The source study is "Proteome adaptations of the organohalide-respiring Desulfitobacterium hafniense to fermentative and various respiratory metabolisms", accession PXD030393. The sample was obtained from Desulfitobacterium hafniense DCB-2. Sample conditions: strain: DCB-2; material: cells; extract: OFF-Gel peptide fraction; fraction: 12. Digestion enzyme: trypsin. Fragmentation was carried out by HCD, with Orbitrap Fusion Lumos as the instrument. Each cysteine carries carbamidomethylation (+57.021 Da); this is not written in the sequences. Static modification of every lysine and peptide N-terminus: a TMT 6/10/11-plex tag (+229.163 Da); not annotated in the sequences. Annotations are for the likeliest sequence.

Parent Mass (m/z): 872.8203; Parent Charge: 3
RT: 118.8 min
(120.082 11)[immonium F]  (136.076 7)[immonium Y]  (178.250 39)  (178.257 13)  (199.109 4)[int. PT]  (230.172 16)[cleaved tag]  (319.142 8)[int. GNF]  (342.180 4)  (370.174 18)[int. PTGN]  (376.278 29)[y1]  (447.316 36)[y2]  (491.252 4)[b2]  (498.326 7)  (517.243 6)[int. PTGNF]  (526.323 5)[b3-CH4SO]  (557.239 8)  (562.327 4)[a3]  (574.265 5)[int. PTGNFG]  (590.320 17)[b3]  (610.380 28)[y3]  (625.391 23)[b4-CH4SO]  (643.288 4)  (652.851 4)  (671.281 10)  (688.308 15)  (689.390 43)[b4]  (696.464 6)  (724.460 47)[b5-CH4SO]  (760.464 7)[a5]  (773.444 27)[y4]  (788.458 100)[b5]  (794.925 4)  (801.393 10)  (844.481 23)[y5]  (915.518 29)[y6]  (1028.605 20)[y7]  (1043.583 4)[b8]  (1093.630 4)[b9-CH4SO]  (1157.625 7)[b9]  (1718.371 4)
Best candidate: M(+15.99)NVVVPTGNFGNILAAYYAK [99%]
PTMs: oxidation on M1 | Calculated mass: 2615.4187 Da | Share of listed intensity explained: 81% | Protein match: Threonine synthase (Dhaf_3053, B8G015) | Position in protein: 256-275 | Measured neutral mass: 2615.439 Da | Residues whose order the peaks leave open: M1-N2, P6-G8, F10-I13